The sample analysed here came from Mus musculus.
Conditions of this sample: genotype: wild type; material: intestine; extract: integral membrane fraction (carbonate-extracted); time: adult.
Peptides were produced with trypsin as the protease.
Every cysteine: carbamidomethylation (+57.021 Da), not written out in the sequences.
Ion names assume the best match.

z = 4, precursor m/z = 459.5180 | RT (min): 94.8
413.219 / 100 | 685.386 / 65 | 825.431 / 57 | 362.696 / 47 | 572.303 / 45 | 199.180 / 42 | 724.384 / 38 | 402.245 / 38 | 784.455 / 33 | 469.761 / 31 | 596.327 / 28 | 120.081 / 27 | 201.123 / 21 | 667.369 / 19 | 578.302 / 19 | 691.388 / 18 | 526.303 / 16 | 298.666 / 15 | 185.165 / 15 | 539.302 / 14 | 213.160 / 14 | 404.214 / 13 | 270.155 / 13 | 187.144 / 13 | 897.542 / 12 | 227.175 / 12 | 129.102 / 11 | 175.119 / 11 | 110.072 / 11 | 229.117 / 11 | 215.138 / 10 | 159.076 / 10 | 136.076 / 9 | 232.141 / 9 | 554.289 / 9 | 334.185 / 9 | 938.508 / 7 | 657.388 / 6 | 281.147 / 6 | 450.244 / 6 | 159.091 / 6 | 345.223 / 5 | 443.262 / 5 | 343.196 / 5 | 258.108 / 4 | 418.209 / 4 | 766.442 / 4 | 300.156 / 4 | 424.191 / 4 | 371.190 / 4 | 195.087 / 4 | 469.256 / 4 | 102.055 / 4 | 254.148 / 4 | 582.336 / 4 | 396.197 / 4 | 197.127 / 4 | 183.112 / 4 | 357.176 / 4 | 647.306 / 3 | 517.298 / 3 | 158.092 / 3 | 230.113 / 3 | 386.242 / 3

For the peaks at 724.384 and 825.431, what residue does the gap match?
Gap: 101.047 | Match: threonine (T) | Residue mass: 101.048

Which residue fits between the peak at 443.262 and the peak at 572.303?
Spacing 129.041 -> glutamate (E), residue mass 129.043.

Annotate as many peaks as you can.
imm(E) at 102.055 | imm(H) at 110.072 | y1-NH3 at 158.092 | int. TG at 159.076 | y1 at 175.119 | int. IV-CO at 185.165 | int. IT-CO at 187.144 | int. GH at 195.087 | int. IT-H2O at 197.127 | int. LI-CO at 199.180 | int. IV at 213.160 | int. IT at 215.138 | int. LI at 227.175 | int. TGA at 230.113 | y2 at 232.141 | int. AGE at 258.108 | y5^2 at 270.155 | y6^2 at 298.666 | int. GEI at 300.156 | y7^2 at 334.185 | b7^2 at 343.196 | y3 at 345.223 | int. VAGE at 357.176 | y8^2 at 362.696 | int. AGEI at 371.190 | b4 at 386.242 | y4 at 402.245 | y9-H2O^2 at 404.214 | y9^2 at 413.219 | b5 at 443.262 | y10^2 at 469.761 | y11-H2O^2 at 517.298 | y11^2 at 526.303 | y5 at 539.302 | b6-H2O at 554.289 | b6 at 572.303 | y6 at 596.327 | a7 at 657.388 | b7 at 685.386 | y8 at 724.384 | b8-H2O at 766.442 | b8 at 784.455 | y9 at 825.431 | b9 at 897.542 | y10 at 938.508

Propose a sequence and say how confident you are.
KSVAGEIVLITGAGHGIGR
ID confidence: very high
Close rivals: none